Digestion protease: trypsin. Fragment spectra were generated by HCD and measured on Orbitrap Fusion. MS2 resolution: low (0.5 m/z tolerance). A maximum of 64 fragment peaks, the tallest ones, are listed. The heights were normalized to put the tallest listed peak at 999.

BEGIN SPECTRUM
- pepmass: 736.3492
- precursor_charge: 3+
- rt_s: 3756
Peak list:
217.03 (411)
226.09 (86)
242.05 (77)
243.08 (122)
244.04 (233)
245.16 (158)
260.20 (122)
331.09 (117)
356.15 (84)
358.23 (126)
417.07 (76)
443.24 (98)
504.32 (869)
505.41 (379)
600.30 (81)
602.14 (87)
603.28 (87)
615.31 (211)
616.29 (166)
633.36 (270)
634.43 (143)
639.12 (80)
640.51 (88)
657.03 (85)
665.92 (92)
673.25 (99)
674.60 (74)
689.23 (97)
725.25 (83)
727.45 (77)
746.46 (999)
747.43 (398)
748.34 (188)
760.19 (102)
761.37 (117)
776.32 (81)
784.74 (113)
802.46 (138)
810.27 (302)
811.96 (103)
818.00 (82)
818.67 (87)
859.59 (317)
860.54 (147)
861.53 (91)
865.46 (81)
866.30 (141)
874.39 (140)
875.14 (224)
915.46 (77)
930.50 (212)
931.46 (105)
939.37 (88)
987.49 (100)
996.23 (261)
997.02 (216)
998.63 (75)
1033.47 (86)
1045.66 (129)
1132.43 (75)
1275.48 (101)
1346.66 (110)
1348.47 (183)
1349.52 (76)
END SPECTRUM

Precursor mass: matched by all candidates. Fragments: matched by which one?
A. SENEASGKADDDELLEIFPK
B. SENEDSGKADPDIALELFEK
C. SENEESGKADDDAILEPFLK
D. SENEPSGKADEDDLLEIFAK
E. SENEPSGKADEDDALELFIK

Candidate C, SENEESGKADDDAILEPFLK.

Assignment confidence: very strong
Fragment assignments: 217.03: b2; 242.05: y2-H2O; 243.08: y2-NH3; 260.20: y2; 331.09: b3; 443.24: b4-NH3; 504.32: y4; 505.41: y4 isotope; 615.31: y5-H2O; 633.36: y5; 634.43: y5 isotope; 639.12: b12(2+); 746.46: y6; 747.43: y6 isotope; 810.27: y15(2+); 859.59: y7; 860.54: y7 isotope; 874.39: y16(2+); 915.46: b9-NH3; 930.50: y8; 931.46: y8 isotope; 939.37: y17(2+); 996.23: y18(2+); 1045.66: y9; 1275.48: y11; 1346.66: y12; 1348.47: b13; 1349.52: b13 isotope